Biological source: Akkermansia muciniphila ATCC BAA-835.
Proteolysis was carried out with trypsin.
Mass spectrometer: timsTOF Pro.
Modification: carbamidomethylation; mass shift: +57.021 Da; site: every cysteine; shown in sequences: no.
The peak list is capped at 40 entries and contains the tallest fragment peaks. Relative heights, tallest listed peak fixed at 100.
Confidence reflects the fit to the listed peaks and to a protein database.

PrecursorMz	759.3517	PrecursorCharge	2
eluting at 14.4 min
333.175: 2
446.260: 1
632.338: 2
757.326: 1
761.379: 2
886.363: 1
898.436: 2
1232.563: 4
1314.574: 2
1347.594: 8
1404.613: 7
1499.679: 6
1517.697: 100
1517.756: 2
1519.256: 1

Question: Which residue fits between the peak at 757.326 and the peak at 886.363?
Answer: The residue mass of glutamate (E) is 129.043, which matches the gap of 129.037.

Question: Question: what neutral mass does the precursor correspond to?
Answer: The calculation (m/z − 1.00728) × 2 returns 1516.689 Da.

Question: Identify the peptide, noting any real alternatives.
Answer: LGN(+0.98)GNYHEWIEGK
Match probability: 98%
Other possibilities: none

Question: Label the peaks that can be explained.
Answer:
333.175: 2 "y3"
446.260: 1 "y4"
632.338: 2 "y5"
757.326: 1 "b7"
761.379: 2 "y6"
886.363: 1 "b8"
898.436: 2 "y7"
1232.563: 4 "y10"
1314.574: 2 "b11"
1347.594: 8 "y11"
1404.613: 7 "y12"
1499.679: 6 "unassigned"
1517.697: 100 "prec"
1517.756: 2 "unassigned"
1519.256: 1 "unassigned"

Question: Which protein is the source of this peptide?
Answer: Glycosyl hydrolase family 109 protein 1 (Amuc_0017, B2UL75), residues 372 to 384.